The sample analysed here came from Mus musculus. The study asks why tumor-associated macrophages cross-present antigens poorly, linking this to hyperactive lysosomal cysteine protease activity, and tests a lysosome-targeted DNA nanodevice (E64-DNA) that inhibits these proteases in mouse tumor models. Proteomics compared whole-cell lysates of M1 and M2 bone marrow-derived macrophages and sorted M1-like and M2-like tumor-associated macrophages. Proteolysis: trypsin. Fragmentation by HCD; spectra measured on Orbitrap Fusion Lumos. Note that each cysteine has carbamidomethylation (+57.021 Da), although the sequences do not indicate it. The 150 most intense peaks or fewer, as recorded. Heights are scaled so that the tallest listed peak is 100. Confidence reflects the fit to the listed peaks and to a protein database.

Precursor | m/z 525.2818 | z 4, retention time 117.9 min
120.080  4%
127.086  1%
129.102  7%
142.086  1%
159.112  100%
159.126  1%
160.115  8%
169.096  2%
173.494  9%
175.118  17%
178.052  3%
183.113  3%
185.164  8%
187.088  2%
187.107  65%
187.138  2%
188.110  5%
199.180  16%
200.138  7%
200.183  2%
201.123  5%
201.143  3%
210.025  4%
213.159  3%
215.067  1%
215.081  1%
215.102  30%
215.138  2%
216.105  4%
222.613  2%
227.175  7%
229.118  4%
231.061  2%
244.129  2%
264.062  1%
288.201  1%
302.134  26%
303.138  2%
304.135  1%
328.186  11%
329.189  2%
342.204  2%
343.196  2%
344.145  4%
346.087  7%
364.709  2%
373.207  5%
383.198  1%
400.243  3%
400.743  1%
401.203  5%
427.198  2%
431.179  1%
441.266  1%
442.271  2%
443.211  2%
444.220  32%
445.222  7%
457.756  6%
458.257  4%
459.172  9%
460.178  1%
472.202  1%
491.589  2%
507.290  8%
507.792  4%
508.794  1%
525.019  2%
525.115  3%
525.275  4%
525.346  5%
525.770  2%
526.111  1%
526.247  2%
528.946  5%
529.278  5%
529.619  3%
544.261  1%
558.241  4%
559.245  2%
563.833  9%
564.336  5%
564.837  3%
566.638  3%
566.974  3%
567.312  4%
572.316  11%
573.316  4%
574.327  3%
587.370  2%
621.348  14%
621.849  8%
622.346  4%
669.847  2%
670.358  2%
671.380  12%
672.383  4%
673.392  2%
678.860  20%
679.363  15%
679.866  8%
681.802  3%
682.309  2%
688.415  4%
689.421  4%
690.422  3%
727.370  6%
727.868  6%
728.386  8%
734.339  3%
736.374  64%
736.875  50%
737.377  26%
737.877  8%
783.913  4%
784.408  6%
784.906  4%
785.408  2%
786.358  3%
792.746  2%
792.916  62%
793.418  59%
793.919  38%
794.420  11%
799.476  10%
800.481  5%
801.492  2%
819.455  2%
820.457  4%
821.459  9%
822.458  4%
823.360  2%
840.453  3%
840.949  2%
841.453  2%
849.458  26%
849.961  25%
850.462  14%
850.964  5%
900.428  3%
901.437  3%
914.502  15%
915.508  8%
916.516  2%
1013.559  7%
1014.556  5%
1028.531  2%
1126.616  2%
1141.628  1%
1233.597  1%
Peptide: SVDVILDDDLVDKVKPGDR
Chance of being right: 99%
Could also be: none
Monoisotopic mass: 2097.0954 Da
Precursor error: +1.3 ppm
Explained intensity: 85%
Bond coverage: 15 of 18
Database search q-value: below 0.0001
Taxon: Mus musculus
Observed mass: 2097.098 Da
Order not fixed by the main ion series: S1-V2, P16-D18
Assignments:
175.118  y1
444.220  y4
222.613  y4^2+
572.316  y5
671.380  y6
799.476  y7
400.243  y7^2+
914.502  y8
457.756  y8^2+
507.290  y9^2+
563.833  y10^2+
621.348  y11^2+
678.860  y12^2+
736.374  y13^2+
792.916  y14^2+
528.946  y14^3+
849.458  y15^2+
566.638  y15^3+
187.107  b2
302.134  b3
401.203  b4
427.198  y4-17
669.847  y12-18^2+
727.370  y13-18^2+
783.913  y14-18^2+
784.408  y14-17^2+
840.453  y15-18^2+
169.096  b2-18
383.198  b4-18
159.112  a2
373.207  a4
185.164  int(VI-28)
199.180  int(IL-28)
201.123  int(LD-28)
213.159  int(VI)
215.102  int(VD)
227.175  int(IL)
229.118  int(LD)
231.061  int(DD)
244.129  int(DK)
328.186  int(DVI)
342.204  int(ILD)
343.196  int(VDK)
344.145  int(LDD)
346.087  int(DDD)
443.211  int(DDLV)
459.172  int(LDDD)
160.115  a2 isotope
188.110  b2 isotope
200.183  int(IL-28) isotope
216.105  int(VD) isotope
303.138  b3 isotope
329.189  int(DVI) isotope
400.743  y7^2+ isotope
445.222  y4 isotope
458.257  y8^2+ isotope
460.178  int(LDDD) isotope
507.792  y9^2+ isotope
529.278  y14^3+ isotope
564.336  y10^2+ isotope
564.837  y10^2+ 2nd isotope
566.974  y15^3+ isotope
567.312  y15^3+ 2nd isotope
573.316  y5 isotope
621.849  y11^2+ isotope
622.346  y11^2+ 2nd isotope
672.383  y6 isotope
673.392  y6 2nd isotope
679.363  y12^2+ isotope
679.866  y12^2+ 2nd isotope
727.868  y13-18^2+ isotope
736.875  y13^2+ isotope
737.377  y13^2+ 2nd isotope
737.877  y13^2+ 3rd isotope
784.906  y14-17^2+ isotope
785.408  y14-17^2+ 2nd isotope
793.418  y14^2+ isotope
793.919  y14^2+ 2nd isotope
794.420  y14^2+ 3rd isotope
800.481  y7 isotope
840.949  y15-18^2+ isotope
841.453  y15-18^2+ 2nd isotope
849.961  y15^2+ isotope
850.462  y15^2+ 2nd isotope
850.964  y15^2+ 3rd isotope
915.508  y8 isotope
916.516  y8 2nd isotope